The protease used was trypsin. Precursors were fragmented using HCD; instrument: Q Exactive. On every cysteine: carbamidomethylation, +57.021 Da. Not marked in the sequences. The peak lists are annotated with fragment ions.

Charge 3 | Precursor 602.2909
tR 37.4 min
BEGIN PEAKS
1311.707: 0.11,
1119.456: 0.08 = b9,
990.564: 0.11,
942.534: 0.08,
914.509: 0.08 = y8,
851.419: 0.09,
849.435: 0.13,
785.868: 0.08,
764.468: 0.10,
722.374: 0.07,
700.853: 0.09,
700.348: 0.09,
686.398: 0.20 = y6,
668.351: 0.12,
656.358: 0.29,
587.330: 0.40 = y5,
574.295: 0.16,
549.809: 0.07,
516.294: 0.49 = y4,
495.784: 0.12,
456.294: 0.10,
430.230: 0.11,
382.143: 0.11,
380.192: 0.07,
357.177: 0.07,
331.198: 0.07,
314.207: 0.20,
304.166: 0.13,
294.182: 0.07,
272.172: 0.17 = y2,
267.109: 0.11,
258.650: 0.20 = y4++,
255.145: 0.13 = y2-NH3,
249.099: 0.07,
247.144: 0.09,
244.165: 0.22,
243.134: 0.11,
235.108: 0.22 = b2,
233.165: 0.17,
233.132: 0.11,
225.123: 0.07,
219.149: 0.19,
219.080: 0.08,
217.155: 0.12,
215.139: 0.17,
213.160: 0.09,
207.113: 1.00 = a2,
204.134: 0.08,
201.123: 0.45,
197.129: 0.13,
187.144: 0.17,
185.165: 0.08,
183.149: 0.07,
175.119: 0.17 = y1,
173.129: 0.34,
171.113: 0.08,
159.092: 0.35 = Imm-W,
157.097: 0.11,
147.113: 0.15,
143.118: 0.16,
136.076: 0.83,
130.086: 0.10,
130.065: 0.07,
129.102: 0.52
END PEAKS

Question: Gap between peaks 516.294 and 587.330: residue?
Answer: Observed 71.036, residue mass 71.037, matched to alanine (A).

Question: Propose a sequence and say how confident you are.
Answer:
#1 SFWEGHM(ox)DLVAPFPR, probability 99%

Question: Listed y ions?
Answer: y1, y2, y4, y5, y6 and y8.